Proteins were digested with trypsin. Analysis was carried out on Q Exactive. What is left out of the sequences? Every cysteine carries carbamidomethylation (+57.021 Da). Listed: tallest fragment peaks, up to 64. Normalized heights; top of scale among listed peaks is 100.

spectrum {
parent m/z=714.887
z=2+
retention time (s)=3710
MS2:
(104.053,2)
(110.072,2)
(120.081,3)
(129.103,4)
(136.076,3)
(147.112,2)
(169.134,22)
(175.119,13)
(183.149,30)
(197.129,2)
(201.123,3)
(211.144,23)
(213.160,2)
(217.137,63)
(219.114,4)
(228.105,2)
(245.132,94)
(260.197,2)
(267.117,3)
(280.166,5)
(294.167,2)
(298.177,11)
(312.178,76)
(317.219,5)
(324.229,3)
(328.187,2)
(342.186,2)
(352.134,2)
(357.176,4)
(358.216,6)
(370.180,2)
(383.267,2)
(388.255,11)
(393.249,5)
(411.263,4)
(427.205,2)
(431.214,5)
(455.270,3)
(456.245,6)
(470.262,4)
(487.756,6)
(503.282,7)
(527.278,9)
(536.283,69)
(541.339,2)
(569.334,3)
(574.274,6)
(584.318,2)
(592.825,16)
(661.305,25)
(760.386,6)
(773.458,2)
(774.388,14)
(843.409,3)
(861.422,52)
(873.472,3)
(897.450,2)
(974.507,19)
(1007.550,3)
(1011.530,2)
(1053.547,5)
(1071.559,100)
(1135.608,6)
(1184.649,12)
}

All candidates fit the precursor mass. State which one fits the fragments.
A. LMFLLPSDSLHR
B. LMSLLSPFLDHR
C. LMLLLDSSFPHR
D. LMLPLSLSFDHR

Answer: D, LMLPLSLSFDHR.

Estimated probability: 0.99
Identified fragments: 104.053 is imm. M; 110.072 is imm. H; 120.081 is imm. F; 175.119 is y1; 183.149 is LP-CO internal; 201.123 is LS internal; 211.144 is LP internal; 217.137 is a2; 245.132 is b2; 280.166 is PLS-H2O internal; 294.167 is y2-H2O; 298.177 is PLS internal; 312.178 is y2; 324.229 is LPL internal; 342.186 is MLP internal; 358.216 is b3; 411.263 is LPLS internal; 427.205 is y3; 431.214 is y7²⁺; 455.270 is b4; 487.756 is y8²⁺; 527.278 is y9-H2O²⁺; 536.283 is y9²⁺; 574.274 is y4; 592.825 is y10²⁺; 661.305 is y5; 774.388 is y6; 843.409 is y7-H2O; 861.422 is y7; 974.507 is y8; 1053.547 is y9-H2O; 1071.559 is y9; 1184.649 is y10
Likely co-fragmented peptide: LDQLNDLLDGALK (2+), giving 147.112 is y1; 260.197 is y2; 357.176 is b3; 388.255 is y4; 470.262 is b4; 503.282 is y5